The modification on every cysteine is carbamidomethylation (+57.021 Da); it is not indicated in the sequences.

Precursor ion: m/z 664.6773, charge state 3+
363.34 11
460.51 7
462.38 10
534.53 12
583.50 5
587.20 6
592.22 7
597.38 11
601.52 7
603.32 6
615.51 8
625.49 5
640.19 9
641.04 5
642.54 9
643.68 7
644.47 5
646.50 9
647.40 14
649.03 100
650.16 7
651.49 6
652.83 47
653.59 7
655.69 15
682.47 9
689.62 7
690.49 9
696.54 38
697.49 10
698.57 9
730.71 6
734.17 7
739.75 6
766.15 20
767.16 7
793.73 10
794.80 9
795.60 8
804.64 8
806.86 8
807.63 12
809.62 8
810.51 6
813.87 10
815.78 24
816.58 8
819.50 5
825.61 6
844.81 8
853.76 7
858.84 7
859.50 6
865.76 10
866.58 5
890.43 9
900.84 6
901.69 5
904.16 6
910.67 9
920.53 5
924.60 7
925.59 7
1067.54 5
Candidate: VIEALAVLEEDQGYVSTR
Confidence: highly likely
Modifications: none
Monoisotopic mass: 1991.0211 Da
Mass error: -5.5 ppm
Matched intensity: 41%
Bonds covered: 10 of 17
Ions assigned: y3 363.34, y4 462.38, b10^2+ 534.53, b6 597.38, y5 625.49, y11^2+ 649.03, y6 682.47, b7 696.54, b7 isotope 697.49, y13^2+ 734.17, b14^2+ 766.15, b8 809.62, b15^2+ 815.78, y16^2+ 890.43, y8 925.59

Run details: The sample was prepared from Magallana gigas. Sample details: material: gill mitochondria; extract: phosphoprotein-enriched mitochondrial proteins. For digestion, trypsin was used. The fragment scans are low resolution (about ±0.5 m/z).